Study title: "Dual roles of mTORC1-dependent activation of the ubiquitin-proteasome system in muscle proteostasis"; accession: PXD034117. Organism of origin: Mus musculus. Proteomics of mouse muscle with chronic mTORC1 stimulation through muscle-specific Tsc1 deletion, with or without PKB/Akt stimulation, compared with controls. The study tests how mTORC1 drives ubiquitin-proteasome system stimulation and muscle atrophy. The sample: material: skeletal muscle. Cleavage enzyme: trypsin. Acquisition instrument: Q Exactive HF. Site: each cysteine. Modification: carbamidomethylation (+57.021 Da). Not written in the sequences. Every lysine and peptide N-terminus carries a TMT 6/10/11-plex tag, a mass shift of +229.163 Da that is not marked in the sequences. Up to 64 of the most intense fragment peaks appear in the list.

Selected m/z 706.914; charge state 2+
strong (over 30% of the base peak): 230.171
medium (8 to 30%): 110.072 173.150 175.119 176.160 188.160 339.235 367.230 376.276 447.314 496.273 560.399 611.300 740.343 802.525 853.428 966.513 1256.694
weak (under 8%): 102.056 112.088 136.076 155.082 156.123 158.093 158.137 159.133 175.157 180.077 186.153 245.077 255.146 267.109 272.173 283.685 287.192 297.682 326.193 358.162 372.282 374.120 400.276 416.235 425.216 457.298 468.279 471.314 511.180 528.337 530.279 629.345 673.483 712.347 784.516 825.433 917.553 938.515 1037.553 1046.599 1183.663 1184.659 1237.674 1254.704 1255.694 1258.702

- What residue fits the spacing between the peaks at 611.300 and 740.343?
  For a gap of 129.043, the match is glutamate (E), with residue mass 129.043.

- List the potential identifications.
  {"HEDELLAK": "secure, 99%"}

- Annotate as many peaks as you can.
  102.056: Imm-E, 110.072: Imm-H, 230.171: tag ion, 245.077: internal-ED, 339.235: a1, 358.162: internal-DEL, 367.230: b1, 374.120: internal-EDE, 376.276: y1, 447.314: y2, 468.279: a2, 496.273: b2, 560.399: y3, 611.300: b3, 673.483: y4, 712.347: a4, 740.343: b4, 784.516: y5-H2O, 802.525: y5, 825.433: a5, 853.428: b5, 917.553: y6, 938.515: a6, 966.513: b6, 1037.553: b7, 1046.599: y7

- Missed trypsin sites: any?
  None.

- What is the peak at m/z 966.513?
  The identity of the m/z 966.513 peak is b6: the first 6 residues (HEDELL), charge 1+.

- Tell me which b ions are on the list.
  b1, b2, b3, b4, b5, b6 and b7.